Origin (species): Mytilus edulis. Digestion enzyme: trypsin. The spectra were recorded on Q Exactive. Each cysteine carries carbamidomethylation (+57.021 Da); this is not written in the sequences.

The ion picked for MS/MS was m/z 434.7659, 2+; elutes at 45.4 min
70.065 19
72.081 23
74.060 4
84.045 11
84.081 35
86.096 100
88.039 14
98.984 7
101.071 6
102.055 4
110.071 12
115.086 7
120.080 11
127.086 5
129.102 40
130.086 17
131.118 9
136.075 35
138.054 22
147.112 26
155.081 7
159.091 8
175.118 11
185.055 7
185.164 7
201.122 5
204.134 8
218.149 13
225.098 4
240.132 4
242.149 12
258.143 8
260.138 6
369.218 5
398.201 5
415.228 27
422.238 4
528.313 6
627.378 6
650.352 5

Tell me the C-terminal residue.
K = lysine.

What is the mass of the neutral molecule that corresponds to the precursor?
867.517 Da, found by subtracting 1.00728 from the m/z and multiplying the difference by 2.

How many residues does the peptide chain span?
Length: 8 residues.

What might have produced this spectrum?
- IQVLPNGK: confident

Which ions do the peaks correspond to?
70.065 imm. P, 72.081 imm. V, 84.045 imm. Q-NH3, 84.081 imm. K-NH3, 86.096 imm. L/I, 101.071 imm. Q, 129.102 y1-H2O, 130.086 y1-NH3, 147.112 y1, 204.134 y2, 242.149 b2, 398.201 y4-NH3, 415.228 y4, 528.313 y5, 627.378 y6

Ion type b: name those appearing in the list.
b2.